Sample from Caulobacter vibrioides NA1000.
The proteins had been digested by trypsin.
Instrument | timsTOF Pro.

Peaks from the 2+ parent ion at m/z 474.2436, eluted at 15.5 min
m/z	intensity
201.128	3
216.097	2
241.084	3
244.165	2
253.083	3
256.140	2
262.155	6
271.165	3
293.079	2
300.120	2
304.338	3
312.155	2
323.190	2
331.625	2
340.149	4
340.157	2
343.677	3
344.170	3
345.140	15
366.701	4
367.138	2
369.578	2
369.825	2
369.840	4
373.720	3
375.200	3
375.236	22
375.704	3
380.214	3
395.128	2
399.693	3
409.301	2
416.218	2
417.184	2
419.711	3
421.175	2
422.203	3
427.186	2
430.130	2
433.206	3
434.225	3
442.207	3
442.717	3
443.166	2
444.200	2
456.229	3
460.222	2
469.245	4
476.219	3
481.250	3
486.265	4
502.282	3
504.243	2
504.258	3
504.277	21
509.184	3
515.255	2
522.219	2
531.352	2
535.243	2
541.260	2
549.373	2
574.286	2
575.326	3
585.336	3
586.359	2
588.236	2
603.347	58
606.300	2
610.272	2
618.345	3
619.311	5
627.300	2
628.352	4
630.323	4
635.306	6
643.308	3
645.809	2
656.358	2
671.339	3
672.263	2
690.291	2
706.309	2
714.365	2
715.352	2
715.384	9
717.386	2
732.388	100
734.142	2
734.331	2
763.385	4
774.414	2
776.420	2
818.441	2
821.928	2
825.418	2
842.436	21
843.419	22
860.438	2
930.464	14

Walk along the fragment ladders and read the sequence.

In neutral form, the 2+ precursor at m/z 474.2436 has a mass of 946.473 Da.

y series, C-terminal end first, starting from the mass of water plus a proton (19.018):
y2 262.155: +243.137 = tentatively D + K, or R + S, order unknown
y3 375.236: +113.081 = L/I
y4 504.277: +129.041 = E
y5 603.347: +99.070 = V
y6 732.388: +129.041 = E
y7 860.438: +128.050 = Q
Intact peptide (MH+) less the final y ion: 87.04 = S

The b series goes from the N-terminus, and its starting value is a proton (1.007):
b2 216.097: +215.090 = tentatively N + T, or Q + S, order unknown
b3 345.140: +129.043 = E
b4 444.200: +99.060 = V

From these steps alone: SQEVEL<gap 243.137>. Each L may be isoleucine.

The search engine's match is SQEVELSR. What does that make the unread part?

SR accounts for the 243.137 gap (calc. 243.133).
Peptide mass: 946.472 Da (calculated).

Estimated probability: 0.99
Marked peaks: [(216.10, "b2"), (262.16, "y2"), (345.14, "b3"), (366.70, "y6++"), (375.24, "y3"), (427.19, "b4-NH3"), (444.20, "b4"), (486.27, "y4-H2O"), (504.28, "y4"), (585.34, "y5-H2O"), (603.35, "y5"), (714.37, "y6-H2O"), (715.35, "y6-NH3"), (732.39, "y6"), (842.44, "y7-H2O"), (843.42, "y7-NH3"), (860.44, "y7")]